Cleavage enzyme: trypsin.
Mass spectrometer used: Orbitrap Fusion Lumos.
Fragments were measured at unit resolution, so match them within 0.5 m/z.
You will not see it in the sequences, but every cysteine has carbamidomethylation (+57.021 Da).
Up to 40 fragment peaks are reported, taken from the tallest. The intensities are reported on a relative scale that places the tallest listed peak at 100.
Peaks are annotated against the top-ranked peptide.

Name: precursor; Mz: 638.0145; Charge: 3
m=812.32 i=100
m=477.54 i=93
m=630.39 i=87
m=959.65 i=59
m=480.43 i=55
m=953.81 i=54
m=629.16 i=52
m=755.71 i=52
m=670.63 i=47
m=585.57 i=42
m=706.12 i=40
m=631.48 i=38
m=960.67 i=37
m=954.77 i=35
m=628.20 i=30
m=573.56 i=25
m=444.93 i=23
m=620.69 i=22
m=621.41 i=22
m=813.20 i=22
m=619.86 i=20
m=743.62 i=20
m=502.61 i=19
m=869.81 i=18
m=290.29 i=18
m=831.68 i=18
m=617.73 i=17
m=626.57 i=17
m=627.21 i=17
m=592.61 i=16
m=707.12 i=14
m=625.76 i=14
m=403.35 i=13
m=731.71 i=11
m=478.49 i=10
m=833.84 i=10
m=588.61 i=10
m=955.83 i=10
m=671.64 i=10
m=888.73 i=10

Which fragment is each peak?
290.29: y2 +DR, 403.35: y3 +L, 502.61: y4 +V, 573.56: y5 +A, 630.39: y6 +G, 743.62: y7 +L, 953.81: y9 +PI, 477.54: y9(2+), 831.68: b7, 888.73: b8 +G, 444.93: b8(2+), 959.65: b9 +A, 480.43: b9(2+), 585.57: b11(2+) +PI, 670.63: b13(2+) +LG, 706.12: b14(2+) +A, 755.71: b15(2+) +V, 812.32: b16(2+) +L, 869.81: b17(2+) or y17-18(2+), 631.48: y6 iso1, 954.77: y9 iso1, 960.67: b9 iso1

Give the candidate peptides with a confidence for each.
REVPGEYGAPILGAVLDR
Assignment confidence: 99%

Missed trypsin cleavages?
Uncut after R1; total 1.

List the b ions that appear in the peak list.
b7, b8, b9, b11, b13, b14, b15 and b16.

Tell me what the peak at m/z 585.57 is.
The peak at m/z 585.57 is assigned to b11(2+), which represents the first 11 residues (REVPGEYGAPI), charge 2+.